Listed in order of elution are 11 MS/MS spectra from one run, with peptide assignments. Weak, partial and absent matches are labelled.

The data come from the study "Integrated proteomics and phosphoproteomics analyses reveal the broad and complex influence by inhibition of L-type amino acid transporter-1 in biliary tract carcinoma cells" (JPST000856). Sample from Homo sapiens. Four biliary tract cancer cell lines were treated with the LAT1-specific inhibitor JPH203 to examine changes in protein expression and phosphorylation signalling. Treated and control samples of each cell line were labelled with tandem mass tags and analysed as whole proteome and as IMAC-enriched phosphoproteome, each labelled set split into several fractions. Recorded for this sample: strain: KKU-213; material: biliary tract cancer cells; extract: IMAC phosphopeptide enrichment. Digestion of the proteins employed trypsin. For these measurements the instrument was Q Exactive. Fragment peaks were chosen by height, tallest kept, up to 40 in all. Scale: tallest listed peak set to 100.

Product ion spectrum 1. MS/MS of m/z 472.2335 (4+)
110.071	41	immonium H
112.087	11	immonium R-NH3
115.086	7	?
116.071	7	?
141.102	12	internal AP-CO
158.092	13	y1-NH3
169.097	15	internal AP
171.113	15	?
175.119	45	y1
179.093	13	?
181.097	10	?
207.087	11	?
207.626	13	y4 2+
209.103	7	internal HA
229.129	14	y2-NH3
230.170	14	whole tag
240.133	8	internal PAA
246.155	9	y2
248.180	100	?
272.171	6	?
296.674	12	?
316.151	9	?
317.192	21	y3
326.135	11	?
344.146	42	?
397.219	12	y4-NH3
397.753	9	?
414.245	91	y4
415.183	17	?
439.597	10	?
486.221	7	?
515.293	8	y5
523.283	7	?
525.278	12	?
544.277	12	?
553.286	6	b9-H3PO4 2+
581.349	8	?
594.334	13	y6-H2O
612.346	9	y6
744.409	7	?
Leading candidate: (tmt)-S(ph)HHAASTTTAPTPAAR, probability 0.65; alternatively (tmt)-SHHAAS(ph)TTTAPTPAAR, probability 0.10; alternatively (tmt)-SHHAAST(ph)TTAPTPAAR, probability 0.05; alternatively (tmt)-SHHAASTTT(ph)APTPAAR, probability 0.05
The peaks do not settle the modification site.

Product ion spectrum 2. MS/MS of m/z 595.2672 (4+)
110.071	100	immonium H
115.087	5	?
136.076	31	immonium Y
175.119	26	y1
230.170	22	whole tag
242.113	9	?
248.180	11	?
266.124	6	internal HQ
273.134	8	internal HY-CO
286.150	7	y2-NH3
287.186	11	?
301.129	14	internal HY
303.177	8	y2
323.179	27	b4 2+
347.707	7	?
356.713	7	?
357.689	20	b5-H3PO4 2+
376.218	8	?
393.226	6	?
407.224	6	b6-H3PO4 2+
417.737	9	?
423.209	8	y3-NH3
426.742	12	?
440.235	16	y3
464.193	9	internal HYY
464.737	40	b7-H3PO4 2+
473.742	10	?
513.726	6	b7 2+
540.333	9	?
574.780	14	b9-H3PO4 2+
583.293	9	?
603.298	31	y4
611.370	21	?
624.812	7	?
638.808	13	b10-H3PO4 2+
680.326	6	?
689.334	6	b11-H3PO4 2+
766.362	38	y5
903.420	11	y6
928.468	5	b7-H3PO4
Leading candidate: (tmt)-GRSDS(ph)VDYGQTHYYHQR, probability 0.95

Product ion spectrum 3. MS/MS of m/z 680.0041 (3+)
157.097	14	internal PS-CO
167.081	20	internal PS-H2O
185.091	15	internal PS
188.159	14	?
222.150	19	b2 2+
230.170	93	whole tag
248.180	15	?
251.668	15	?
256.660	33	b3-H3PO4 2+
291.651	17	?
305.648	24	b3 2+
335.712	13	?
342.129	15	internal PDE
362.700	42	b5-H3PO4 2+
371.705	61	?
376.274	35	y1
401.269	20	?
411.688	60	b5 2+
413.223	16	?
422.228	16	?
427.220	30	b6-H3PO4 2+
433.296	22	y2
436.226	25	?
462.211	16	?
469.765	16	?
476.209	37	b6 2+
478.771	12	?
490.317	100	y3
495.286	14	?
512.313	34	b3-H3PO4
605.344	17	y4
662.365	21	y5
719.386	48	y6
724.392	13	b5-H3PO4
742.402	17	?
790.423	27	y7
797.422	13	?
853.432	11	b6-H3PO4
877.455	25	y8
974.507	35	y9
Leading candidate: (tmt)-GRS(ph)PDELPSAGGDGGK(tmt), probability 0.99

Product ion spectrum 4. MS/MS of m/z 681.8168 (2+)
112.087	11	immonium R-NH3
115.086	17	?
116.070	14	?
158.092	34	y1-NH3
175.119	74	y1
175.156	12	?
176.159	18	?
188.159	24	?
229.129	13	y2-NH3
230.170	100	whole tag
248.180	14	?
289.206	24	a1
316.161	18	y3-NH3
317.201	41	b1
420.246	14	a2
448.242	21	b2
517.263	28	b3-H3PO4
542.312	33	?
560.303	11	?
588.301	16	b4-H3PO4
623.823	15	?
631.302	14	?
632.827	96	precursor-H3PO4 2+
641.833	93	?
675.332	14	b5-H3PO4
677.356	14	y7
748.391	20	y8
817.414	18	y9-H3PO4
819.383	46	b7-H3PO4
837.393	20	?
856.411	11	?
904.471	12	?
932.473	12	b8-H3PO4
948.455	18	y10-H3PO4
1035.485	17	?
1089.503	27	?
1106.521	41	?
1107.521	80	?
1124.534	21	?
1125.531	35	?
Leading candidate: (tmt)-SMS(ph)ASSGLSAR, probability 0.99

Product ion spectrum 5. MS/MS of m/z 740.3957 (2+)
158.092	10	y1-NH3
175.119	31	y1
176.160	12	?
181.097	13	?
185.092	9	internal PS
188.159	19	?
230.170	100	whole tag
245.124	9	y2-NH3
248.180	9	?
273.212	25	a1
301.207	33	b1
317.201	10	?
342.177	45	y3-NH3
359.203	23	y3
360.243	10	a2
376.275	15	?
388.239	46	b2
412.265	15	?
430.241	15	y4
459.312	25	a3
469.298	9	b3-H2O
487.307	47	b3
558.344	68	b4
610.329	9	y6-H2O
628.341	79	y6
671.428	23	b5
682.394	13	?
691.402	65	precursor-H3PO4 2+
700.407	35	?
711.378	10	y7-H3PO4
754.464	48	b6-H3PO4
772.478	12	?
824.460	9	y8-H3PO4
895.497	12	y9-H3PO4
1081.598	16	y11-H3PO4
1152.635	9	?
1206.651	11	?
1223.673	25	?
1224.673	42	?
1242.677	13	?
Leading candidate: (tmt)-ASVALT(ph)PTAPSR, probability 0.95

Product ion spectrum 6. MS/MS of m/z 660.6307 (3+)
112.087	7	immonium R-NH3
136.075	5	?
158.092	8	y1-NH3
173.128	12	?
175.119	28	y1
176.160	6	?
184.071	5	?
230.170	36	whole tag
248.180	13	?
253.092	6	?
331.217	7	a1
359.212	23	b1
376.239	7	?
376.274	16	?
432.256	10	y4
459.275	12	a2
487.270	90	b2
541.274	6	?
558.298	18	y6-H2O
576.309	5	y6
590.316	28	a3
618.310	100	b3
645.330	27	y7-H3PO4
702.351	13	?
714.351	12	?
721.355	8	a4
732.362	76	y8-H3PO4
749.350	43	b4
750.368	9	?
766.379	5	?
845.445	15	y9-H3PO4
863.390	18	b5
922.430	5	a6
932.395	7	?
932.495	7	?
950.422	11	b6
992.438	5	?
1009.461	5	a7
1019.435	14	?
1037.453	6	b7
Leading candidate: (tmt)-EQMMNSSISS(ph)GSGSLR, probability 0.65; alternatively (tmt)-EQMMNSSISSGS(ph)GSLR, probability 0.25
The peaks do not settle the modification site.

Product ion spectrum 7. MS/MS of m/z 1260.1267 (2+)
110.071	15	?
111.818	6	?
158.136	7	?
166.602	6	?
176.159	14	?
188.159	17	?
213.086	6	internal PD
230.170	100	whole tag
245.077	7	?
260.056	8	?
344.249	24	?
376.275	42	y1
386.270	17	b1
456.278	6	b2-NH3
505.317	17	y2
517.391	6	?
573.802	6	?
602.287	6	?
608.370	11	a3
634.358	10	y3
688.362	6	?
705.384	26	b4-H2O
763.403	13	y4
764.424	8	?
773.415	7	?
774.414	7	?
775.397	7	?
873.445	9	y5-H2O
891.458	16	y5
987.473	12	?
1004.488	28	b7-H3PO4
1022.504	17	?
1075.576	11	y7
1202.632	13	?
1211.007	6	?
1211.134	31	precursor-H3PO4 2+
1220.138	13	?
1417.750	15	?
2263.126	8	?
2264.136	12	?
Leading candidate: (tmt)-RSYSS(ph)PDITQAIQEEEK(tmt), probability 0.45; alternatively (tmt)-RSYS(ph)SPDITQAIQEEEK(tmt), probability 0.35; alternatively (tmt)-RSYSSPDIT(ph)QAIQEEEK(tmt), probability 0.15; alternatively (tmt)-RS(ph)YSSPDITQAIQEEEK(tmt), probability 0.05
The peaks do not settle the modification site.

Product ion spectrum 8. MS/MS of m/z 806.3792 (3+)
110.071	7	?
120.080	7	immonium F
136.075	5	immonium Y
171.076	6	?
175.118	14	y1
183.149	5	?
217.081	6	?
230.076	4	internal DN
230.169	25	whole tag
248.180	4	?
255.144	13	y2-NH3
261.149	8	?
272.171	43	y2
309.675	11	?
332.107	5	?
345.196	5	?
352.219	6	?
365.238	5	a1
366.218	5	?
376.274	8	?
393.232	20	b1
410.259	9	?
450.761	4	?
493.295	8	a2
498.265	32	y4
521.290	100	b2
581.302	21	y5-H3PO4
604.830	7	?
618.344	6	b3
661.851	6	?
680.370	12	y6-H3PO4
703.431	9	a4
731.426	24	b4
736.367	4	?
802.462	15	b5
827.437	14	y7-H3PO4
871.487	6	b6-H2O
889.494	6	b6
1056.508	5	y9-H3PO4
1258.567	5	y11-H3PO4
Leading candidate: (tmt)-YQPLASTASDNDFVT(ph)PEPR, probability 0.99

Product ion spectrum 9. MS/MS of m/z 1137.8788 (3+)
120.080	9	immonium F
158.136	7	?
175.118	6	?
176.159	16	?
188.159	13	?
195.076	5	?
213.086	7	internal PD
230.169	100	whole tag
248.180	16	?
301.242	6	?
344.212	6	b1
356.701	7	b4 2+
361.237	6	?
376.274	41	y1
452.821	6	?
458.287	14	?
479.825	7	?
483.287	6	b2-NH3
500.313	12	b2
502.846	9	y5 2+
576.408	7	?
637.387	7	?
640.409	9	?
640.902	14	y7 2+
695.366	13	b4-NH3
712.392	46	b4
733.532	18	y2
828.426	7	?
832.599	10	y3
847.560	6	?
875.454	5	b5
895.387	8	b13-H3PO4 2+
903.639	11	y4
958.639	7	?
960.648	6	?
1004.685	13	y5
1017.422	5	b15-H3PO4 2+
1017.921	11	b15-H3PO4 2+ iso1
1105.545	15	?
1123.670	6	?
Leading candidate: (tmt)-NRPDYVS(ph)EEEEDDEDFETAVK(tmt)K(tmt), probability 0.99

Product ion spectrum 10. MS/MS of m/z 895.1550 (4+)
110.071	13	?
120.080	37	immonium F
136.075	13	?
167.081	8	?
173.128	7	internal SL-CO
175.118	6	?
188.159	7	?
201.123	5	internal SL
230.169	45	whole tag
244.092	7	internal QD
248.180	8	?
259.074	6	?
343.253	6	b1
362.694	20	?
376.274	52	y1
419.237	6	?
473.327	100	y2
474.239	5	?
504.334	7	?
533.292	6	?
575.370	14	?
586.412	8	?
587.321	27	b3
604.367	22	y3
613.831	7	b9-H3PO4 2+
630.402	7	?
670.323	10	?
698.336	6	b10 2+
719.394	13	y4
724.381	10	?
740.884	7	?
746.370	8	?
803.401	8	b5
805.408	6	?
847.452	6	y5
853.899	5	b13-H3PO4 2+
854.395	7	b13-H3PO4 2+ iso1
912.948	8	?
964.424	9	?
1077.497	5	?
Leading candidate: (tmt)-LEDSEVRS(ph)VAS(ph)NQSEM(ox)EFSSLQDMPK(tmt), probability 0.45; alternatively (tmt)-LEDS(ph)EVRSVAS(ph)NQSEM(ox)EFSSLQDMPK(tmt), probability 0.15; alternatively (tmt)-LEDSEVRS(ph)VASNQS(ph)EM(ox)EFSSLQDMPK(tmt), probability 0.05; alternatively (tmt)-LEDSEVRS(ph)VASNQSEM(ox)EFSS(ph)LQDMPK(tmt), probability 0.05
The peaks do not settle the modification site.

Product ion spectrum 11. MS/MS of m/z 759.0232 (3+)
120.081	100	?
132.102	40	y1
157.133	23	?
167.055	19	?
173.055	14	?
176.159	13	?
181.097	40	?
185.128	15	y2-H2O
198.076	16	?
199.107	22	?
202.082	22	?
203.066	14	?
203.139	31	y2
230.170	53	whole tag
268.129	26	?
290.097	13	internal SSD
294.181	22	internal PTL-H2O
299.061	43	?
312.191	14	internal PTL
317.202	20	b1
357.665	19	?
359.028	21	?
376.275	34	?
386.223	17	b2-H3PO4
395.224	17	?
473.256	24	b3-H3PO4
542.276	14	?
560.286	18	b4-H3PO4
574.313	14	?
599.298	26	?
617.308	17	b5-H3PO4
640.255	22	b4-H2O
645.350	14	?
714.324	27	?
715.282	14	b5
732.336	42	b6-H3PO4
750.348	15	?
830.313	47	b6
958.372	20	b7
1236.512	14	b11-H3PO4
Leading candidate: (tmt)-SS(ph)SSGDQSSDSLNSPTLLAL, probability 0.75; alternatively (tmt)-SSS(ph)SGDQSSDSLNSPTLLAL, probability 0.20; alternatively (tmt)-SSSS(ph)GDQSSDSLNSPTLLAL, probability 0.05
The peaks do not settle the modification site.